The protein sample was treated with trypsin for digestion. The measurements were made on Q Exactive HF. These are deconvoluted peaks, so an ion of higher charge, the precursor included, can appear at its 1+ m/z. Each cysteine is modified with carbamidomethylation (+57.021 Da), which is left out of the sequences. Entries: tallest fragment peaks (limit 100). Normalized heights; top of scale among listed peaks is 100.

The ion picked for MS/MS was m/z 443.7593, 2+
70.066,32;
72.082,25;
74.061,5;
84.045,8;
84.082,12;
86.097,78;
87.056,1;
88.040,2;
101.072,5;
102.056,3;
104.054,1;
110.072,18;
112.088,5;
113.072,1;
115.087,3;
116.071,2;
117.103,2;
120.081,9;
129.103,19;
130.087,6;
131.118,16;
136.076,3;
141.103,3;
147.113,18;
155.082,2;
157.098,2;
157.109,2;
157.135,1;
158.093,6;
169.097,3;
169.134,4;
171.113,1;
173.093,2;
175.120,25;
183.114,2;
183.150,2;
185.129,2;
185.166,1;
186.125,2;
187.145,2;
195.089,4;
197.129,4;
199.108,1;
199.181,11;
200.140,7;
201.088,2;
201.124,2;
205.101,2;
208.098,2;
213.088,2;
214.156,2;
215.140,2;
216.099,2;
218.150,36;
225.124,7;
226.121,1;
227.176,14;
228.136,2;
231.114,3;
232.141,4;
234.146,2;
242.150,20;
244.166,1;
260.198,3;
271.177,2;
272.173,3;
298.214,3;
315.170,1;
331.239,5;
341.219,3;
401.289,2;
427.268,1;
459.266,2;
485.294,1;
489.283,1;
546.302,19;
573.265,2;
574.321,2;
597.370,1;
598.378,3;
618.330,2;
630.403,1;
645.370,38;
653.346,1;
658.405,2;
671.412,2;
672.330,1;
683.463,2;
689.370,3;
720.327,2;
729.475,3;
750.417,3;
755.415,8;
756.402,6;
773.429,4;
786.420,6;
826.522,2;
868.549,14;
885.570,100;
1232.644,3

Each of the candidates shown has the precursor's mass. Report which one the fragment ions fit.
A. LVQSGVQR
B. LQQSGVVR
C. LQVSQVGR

It is C, LQVSQVGR. Match counts for b and y ions: 5 for A, 4 for B and 8 for C.

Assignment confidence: firm
Labelled peaks:
86.10	imm(L/I)
645.37	y6
175.12	y1
72.08	imm(V)
242.15	b2
546.30	y5
84.05	imm(Q-NH3)
755.42	y7-H2O
225.12	b2-NH3
158.09	y1-NH3
756.40	y7-NH3
112.09	imm(R-NH3)
101.07	imm(Q)
232.14	y2
773.43	y7
341.22	b3
459.27	y4
157.11	y1-H2O
214.16	a2